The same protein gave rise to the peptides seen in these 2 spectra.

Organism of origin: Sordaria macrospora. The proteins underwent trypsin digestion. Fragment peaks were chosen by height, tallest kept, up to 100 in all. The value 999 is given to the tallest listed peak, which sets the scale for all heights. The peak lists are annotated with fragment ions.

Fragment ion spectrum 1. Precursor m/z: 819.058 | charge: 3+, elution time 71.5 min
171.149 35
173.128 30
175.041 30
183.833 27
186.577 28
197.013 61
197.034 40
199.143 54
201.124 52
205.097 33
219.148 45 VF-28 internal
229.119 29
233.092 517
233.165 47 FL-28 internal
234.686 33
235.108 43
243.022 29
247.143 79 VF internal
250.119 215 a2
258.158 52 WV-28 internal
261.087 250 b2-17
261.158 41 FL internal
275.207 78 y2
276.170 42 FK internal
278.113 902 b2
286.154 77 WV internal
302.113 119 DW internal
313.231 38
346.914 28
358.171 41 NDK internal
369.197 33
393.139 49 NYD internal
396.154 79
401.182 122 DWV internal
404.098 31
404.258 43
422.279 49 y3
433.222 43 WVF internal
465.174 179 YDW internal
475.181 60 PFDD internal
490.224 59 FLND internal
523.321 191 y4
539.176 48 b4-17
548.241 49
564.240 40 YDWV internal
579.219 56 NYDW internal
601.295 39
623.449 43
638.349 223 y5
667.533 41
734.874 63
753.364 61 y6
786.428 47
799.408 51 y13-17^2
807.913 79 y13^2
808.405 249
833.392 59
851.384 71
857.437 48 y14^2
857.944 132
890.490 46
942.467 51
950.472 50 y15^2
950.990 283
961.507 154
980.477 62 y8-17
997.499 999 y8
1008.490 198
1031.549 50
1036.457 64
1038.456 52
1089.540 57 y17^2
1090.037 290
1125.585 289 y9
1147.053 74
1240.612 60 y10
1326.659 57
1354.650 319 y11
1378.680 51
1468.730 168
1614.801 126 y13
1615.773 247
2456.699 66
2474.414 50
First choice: YNYDWVFLNDKPFDDTFKK
ID confidence: secure, 99%
Lower-ranked matches: nothing close

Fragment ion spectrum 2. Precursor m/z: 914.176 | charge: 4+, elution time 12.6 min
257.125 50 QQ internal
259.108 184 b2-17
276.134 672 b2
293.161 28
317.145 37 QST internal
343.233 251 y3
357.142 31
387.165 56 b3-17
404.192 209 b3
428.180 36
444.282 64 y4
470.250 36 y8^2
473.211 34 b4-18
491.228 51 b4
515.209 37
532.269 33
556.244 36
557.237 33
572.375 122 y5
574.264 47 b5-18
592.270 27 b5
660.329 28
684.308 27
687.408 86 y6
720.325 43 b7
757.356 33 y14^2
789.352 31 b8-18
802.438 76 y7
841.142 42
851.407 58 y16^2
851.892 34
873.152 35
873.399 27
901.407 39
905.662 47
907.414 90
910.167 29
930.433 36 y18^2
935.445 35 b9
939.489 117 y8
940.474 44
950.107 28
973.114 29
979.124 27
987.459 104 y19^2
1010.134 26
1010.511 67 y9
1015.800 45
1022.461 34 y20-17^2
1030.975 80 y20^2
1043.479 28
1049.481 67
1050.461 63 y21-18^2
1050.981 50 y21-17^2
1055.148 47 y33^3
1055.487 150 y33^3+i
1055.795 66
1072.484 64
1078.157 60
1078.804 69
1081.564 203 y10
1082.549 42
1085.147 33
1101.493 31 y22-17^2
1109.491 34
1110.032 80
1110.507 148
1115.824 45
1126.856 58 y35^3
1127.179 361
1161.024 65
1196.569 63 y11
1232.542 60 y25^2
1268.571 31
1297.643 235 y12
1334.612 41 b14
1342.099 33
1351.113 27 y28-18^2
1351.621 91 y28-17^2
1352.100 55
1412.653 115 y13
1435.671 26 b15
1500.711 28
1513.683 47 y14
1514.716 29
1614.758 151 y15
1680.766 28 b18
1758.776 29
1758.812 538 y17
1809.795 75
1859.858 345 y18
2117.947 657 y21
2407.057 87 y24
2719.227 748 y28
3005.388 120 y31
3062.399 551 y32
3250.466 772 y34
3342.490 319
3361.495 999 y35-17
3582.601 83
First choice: FQQSTGASKPSAGSTTGSNTGSTTDTDAAHDDKTPVK
ID confidence: secure, 99%
Lower-ranked matches: nothing close

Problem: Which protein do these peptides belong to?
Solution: Glycolipid 2-alpha-mannosyltransferase (SMACR_04663, A0A8S8ZQE2).

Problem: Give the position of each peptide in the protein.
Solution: FQQSTGASKPSAGSTTGSNTGSTTDTDAAHDDKTPVK (42-78), YNYDWVFLNDKPFDDTFKK (143-161).

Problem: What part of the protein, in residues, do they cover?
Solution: A total of 56 of 434 residues (13%).